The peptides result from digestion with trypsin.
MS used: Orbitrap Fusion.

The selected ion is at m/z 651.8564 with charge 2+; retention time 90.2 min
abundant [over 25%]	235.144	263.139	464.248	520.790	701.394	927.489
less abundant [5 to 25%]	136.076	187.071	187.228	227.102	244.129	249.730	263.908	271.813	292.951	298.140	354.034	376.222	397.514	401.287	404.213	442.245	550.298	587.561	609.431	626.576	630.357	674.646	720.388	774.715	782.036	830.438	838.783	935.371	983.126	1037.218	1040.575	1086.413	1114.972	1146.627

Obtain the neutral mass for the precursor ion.
1301.698 Da; that is (m/z − 1.00728) times 2.

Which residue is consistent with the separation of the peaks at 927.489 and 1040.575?
A difference of 113.086 is observed; it matches leucine or isoleucine (L/I), residue mass 113.084.

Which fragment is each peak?
y3 at 401.287 | y6 at 630.357 | y7 at 701.394 | y8 at 830.438 | y9 at 927.489 | y9^2 at 464.248 | y10 at 1040.575 | y10^2 at 520.790 | b2 at 263.139 | b3 at 376.222 | a2 at 235.144 | internal PE at 227.102 | internal PEA at 298.140 | imm(Y) at 136.076

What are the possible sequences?
YVLPEAGGDLLR (0.99)